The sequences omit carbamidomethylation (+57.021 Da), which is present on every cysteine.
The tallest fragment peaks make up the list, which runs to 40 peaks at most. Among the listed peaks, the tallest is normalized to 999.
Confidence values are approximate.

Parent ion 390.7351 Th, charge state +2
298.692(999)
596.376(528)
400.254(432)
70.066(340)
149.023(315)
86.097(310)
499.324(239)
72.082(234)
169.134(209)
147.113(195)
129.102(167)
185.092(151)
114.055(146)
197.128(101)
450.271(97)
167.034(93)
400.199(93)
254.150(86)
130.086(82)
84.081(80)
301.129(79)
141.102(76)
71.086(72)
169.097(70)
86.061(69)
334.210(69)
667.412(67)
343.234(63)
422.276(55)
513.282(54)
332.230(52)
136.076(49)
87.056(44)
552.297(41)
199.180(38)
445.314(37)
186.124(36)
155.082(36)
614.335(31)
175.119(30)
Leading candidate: (ac)-AAPVGPVK (99%)
Molecular formula: C36H61N9O10; Error: +1.9 ppm; Share of listed intensity explained: 76%; Bond coverage: 6 of 7; Protein match: Probable ATP-dependent RNA helicase DHX35 (DHX35, Q9H5Z1); Protein positions: 2-9; Precursor neutral mass: 779.456 Da; Order not shown by the fragments: P6-V7
Fragment annotation: 298.692 y6(2+); 596.376 y6; 400.254 y4; 70.066 imm(P); 499.324 y5; 72.082 imm(V); 169.134 PV-28 internal; 147.113 y1; 129.102 y1-18; 185.092 b2; 114.055 b1; 197.128 PV internal; 450.271 PVGPV internal; 254.150 a3; 130.086 y1-17; 84.081 imm(K-17); 141.102 AP-28 internal; 169.097 AP internal; 86.061 a1; 334.210 y7(2+); 667.412 y7; 343.234 y3; 155.082 GP internal

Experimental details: Biological source: Homo sapiens. Experimental condition: strain: HEK293T; material: cells. The enzyme used for digestion was trypsin. Fragmentation: HCD.